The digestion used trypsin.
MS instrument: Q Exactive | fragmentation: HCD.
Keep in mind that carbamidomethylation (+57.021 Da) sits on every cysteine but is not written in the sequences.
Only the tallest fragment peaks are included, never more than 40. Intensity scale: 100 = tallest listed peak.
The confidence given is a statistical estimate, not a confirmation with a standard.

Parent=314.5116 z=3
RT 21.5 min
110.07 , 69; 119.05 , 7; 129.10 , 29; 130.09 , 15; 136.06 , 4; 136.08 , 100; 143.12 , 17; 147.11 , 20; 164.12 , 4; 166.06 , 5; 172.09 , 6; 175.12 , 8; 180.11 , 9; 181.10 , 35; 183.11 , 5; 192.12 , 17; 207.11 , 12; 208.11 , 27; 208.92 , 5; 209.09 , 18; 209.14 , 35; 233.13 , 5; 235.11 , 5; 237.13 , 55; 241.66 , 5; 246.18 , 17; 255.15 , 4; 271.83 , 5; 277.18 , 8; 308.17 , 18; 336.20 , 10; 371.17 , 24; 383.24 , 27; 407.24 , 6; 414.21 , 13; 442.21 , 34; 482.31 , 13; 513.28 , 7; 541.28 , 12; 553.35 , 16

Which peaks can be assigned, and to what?
147.11 y1 | 246.18 y2 | 383.24 y3 | 192.12 y3(2+) | 482.31 y4 | 241.66 y4(2+) | 553.35 y5 | 277.18 y5(2+) | 271.83 y7(3+) | 129.10 y1-18 | 130.09 y1-17 | 208.11 b2-18 | 209.09 b2-17 | 371.17 b3-18 | 442.21 b4-18 | 541.28 b5-18 | 207.11 internal YA-28 | 209.14 internal VH-28 | 235.11 internal YA | 237.13 internal VH | 308.17 internal AVH | 336.20 internal VHV | 407.24 internal AVHV | 110.07 imm. H | 136.08 imm. Y

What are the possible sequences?
QPYAVHVK
Confidence: high